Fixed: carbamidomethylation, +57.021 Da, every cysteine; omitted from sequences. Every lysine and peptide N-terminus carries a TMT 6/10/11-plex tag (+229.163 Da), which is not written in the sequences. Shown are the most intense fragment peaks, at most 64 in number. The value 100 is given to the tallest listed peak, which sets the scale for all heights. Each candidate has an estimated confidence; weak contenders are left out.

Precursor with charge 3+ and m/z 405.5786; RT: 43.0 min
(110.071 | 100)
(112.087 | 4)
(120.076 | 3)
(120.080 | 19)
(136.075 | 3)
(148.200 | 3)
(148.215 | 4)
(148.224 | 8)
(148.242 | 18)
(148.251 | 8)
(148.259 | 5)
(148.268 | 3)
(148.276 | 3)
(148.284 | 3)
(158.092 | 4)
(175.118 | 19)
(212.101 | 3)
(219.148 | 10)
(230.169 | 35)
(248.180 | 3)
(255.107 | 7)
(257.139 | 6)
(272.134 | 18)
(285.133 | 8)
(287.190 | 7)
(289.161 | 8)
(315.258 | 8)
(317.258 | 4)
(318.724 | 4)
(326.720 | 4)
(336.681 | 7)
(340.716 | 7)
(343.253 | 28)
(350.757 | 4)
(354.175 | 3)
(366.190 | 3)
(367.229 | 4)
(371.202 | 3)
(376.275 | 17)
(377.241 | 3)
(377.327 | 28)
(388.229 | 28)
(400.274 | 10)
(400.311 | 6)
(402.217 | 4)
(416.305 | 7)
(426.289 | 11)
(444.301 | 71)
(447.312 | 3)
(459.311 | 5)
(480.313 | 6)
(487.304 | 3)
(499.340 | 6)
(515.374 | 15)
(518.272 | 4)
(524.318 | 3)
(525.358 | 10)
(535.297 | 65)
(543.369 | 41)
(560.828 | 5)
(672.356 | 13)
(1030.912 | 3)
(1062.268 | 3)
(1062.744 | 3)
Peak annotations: [(110.071, "H immonium"), (444.301, "b(2)"), (535.297, "y(4)"), (543.369, "b(3)"), (230.169, "tag ion"), (343.253, "b(1)"), (388.229, "y(3)"), (120.080, "F immonium"), (175.118, "y(1)"), (272.134, "y(2)-NH3"), (515.374, "a(3)"), (672.356, "y(5)"), (426.289, "b(2)-H2O"), (525.358, "b(3)-H2O"), (315.258, "a(1)"), (285.133, "internal-HF"), (289.161, "y(2)"), (416.305, "a(2)"), (336.681, "y(5)++"), (340.716, "b(4)++"), (257.139, "internal-HF-CO"), (158.092, "y(1)-NH3"), (112.087, "R-NH3 immonium"), (518.272, "y(4)-NH3"), (371.202, "y(3)-NH3")]
Top candidate: ITVHFVNR
Probability correct: 99%
Close rivals: none found
Modifications: only the fixed ones | Monoisotopic mass: 1213.7134 Da | Precursor mass error: +0.4 ppm | Share of listed intensity explained: 71% | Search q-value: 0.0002 | From protein: Adrenal ferredoxin (FDX1, A0ABI7XKX0) | Taxon: Felis catus | Neutral mass: 1213.714 Da

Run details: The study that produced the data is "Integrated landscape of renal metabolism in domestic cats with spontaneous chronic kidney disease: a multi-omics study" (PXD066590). Sample: Felis catus. Tissue bead-beaten in RIPA, spiked with beta-lactoglobulin, reduced, alkylated, acetone precipitated, trypsin/Lys-C digested, TMT 6-plex labelled, pooled, RP and SCX cleaned; nanoLC-MS/MS on Orbitrap Fusion Lumos, three injections per TMT set. Sample conditions: material: kidney cortex. Proteins were digested with trypsin. Instrument: Orbitrap Fusion Lumos.